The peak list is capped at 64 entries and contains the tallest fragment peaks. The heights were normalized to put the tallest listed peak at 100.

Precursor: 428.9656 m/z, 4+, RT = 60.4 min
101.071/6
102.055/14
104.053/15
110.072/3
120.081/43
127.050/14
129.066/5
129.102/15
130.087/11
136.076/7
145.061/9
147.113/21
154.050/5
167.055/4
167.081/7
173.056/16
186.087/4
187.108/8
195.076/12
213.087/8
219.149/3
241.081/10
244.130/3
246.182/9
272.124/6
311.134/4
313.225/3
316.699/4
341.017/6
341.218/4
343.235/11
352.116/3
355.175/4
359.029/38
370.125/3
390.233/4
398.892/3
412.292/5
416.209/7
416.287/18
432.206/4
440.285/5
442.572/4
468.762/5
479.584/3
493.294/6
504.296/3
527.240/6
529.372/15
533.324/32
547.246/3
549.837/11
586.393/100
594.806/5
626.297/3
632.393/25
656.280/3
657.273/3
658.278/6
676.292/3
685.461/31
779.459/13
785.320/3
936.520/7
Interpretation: EEEMRQMFVMRVK
Chance of being right: 0.99
Mods: none | Error: +7.3 ppm | Matched intensity: 37% | Cleavages seen: 8 of 12 | Protein match: Septin-11 (Septin11, Q8C1B7) | Location: 338-350 | Organism: Mus musculus | Measured neutral mass: 1711.833 Da | Order not shown by the fragments: R5-M7
Marked peaks: 147.11 y1; 246.18 y2; 533.32 y4; 632.39 y5; 316.70 y5++; 779.46 y6; 390.23 y6++; 398.89 y9+++; 442.57 y10+++; 656.28 b10++; 129.10 y1-H2O; 130.09 y1-NH3; 241.08 b2-H2O; 370.13 b3-H2O; 657.27 b5-H2O; 785.32 b6-H2O; 102.06 a1; 416.21 int(MRQ); 547.25 int(MRQM); 101.07 immonium Q; 104.05 immonium M; 120.08 immonium F

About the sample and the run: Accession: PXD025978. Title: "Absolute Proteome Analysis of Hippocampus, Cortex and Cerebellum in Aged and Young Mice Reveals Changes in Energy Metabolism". Origin (species): Mus musculus. Conditions of this sample: strain: C57BL/10J; extract: SDS lysate, MED FASP LysC and trypsin digest. Protease used: trypsin. Mass spectrometer Q Exactive HF, fragmentation HCD.